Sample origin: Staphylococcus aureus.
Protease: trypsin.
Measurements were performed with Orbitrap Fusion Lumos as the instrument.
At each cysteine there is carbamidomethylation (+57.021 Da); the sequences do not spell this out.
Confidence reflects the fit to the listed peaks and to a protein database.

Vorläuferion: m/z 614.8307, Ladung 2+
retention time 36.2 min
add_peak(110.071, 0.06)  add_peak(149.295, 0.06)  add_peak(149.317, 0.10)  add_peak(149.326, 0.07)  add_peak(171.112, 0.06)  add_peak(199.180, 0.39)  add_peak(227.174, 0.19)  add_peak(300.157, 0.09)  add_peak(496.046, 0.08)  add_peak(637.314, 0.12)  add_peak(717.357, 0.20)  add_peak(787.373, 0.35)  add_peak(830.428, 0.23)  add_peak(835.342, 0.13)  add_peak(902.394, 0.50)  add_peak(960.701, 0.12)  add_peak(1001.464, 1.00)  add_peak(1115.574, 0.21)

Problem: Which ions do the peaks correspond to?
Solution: y6 717.357, y7 830.428, y10 1115.574, b2 171.112, b3 300.157

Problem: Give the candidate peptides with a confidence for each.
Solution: {"LGEVIEENGLR": "99%"}

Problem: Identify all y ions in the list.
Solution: y6, y7 and y10.

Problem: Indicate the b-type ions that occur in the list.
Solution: b2 and b3.

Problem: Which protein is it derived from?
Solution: diphosphomevalonate decarboxylase (mvaD, A0AAN1ZPI1), residues 232 to 242 (other genes whose proteins hold it: 2).

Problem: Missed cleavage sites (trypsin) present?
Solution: Missed cleavages: none.